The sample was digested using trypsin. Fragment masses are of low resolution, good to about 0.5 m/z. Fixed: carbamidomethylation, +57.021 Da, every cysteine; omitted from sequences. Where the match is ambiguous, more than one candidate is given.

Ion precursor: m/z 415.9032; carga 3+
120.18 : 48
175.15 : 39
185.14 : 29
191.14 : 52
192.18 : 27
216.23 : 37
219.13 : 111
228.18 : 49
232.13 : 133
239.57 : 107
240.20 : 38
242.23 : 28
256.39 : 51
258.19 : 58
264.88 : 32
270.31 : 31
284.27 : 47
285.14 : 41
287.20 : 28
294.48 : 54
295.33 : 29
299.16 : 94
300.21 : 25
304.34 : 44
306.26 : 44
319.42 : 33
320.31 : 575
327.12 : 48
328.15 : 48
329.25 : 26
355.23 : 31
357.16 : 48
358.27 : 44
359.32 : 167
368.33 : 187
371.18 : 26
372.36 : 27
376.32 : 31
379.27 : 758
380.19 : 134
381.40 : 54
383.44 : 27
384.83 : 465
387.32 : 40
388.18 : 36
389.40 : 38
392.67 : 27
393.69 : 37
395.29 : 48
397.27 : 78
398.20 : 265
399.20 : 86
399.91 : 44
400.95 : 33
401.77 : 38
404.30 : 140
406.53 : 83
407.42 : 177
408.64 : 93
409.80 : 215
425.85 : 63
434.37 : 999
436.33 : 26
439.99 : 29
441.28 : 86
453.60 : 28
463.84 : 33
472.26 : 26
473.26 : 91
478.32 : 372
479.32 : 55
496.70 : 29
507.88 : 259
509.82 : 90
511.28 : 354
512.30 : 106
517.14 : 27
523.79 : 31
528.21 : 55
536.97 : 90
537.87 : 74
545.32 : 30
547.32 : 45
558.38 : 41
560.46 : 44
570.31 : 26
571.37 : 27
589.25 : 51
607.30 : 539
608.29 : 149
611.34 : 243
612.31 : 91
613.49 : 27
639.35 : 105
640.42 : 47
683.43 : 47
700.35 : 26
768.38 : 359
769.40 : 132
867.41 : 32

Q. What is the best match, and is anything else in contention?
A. VQALVQEVFGR
Est. probability: 0.98
Lower-ranked matches: n/a

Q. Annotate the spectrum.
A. 175.15: y1; 232.13: y2; 379.27: y3; 478.32: y4; 239.57: y4 2+; 607.30: y5; 368.33: y6 2+; 509.82: y9 2+; 228.18: b2; 299.16: b3; 511.28: b5; 639.35: b6; 320.31: b6 2+; 768.38: b7; 384.83: b7 2+; 867.41: b8; 434.37: b8 2+; 507.88: b9 2+; 359.32: y6-H2O 2+; 380.19: y3 M+1; 479.32: y4 M+1; 512.30: b5 M+1; 608.29: y5 M+1; 640.42: b6 M+1; 769.40: b7 M+1

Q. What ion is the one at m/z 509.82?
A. Peak m/z 509.82 -> y9 2+: the last 9 residues (ALVQEVFGR), charge 2+.

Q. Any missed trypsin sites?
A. No missed cleavages.